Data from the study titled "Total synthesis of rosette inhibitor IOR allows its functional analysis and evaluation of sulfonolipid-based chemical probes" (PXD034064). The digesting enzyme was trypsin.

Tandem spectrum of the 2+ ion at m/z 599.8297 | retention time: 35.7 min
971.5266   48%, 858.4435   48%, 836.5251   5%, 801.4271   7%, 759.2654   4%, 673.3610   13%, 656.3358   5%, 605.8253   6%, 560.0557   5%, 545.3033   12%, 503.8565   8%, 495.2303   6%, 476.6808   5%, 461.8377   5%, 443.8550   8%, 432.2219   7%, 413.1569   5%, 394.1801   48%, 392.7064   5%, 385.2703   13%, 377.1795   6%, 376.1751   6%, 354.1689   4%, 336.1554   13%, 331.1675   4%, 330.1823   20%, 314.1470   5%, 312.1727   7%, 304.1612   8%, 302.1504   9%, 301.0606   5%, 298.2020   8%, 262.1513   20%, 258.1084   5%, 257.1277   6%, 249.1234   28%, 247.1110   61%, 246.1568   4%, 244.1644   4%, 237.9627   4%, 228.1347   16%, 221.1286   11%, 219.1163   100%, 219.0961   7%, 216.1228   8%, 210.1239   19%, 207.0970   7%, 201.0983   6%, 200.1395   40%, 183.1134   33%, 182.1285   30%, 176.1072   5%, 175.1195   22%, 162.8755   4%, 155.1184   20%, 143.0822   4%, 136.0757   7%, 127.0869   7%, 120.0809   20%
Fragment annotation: 175.1195 y1, 304.1612 y2, 432.2219 y3, 545.3033 y4, 673.3610 y5, 801.4271 y6, 858.4435 y7, 971.5266 y8, 228.1347 b2, 656.3358 y5-NH3, 392.7064 y6-NH3^2, 210.1239 b2-H2O, 200.1395 a2, 314.1470 internal GQQ
Rank 1: QVIGQQLQER
Assignment confidence: very high, 99%
Could also be: n/a
Modified residues: none | Precursor mass error: -1.4 ppm | Explained intensity: 30% | Bonds covered: 8 of 9 | Protein: Uncharacterized protein (PTSG_07832, F2UGG5) | Location: 595-604 | Species: Salpingoeca rosetta